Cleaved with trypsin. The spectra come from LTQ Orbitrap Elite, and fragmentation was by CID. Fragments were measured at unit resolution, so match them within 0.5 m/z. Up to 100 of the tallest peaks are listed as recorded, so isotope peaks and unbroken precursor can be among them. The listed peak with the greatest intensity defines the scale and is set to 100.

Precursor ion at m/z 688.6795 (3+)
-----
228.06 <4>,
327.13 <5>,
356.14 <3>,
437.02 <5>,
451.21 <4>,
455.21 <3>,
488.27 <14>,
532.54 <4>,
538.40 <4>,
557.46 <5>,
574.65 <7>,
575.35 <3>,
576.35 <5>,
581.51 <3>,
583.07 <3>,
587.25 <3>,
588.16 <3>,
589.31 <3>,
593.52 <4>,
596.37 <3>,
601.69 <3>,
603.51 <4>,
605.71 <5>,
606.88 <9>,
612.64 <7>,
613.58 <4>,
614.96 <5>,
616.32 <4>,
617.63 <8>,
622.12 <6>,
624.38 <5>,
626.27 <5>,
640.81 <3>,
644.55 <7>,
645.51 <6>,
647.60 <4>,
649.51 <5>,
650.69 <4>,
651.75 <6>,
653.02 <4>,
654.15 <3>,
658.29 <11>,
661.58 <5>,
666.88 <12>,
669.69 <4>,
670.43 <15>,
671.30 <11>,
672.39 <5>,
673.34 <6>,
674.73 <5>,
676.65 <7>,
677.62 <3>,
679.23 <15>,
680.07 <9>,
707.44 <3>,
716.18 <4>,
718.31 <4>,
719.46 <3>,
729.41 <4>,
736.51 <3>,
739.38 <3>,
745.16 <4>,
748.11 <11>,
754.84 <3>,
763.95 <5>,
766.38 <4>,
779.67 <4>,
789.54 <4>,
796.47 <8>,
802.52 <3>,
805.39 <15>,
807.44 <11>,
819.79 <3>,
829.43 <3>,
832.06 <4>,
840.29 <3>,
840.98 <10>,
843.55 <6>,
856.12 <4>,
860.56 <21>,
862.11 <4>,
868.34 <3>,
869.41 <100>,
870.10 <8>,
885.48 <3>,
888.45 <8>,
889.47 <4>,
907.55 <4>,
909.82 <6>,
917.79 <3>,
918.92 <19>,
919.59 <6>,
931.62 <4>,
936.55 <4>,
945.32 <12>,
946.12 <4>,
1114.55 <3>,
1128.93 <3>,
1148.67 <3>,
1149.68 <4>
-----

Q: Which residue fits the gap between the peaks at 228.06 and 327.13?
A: They sit 99.07 apart, and that matches valine (V) (residue mass 99.07).

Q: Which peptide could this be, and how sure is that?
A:
1) GGLVGADGATHAGSFDLSYLR, 0.99

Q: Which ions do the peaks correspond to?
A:
451.21 y3
538.40 y4
766.38 y6
748.11 y14(2+)
805.39 y15(2+)
840.98 y16(2+)
869.41 y17(2+)
918.92 y18(2+)
228.06 b3
327.13 b4
455.21 b6
807.44 b18(2+)
945.32 b20(2+)
796.47 y15-H2O(2+)
860.56 y17-H2O(2+)
670.43 a9

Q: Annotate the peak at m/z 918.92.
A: m/z 918.92 represents y18(2+), namely the last 18 residues (VGADGATHAGSFDLSYLR), charge 2+.

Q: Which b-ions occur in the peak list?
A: b3, b4, b6, b18 and b20.

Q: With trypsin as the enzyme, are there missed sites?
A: Missed sites: 0.

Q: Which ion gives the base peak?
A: Identity of m/z 869.41: y17(2+) - the last 17 residues (GADGATHAGSFDLSYLR), charge 2+.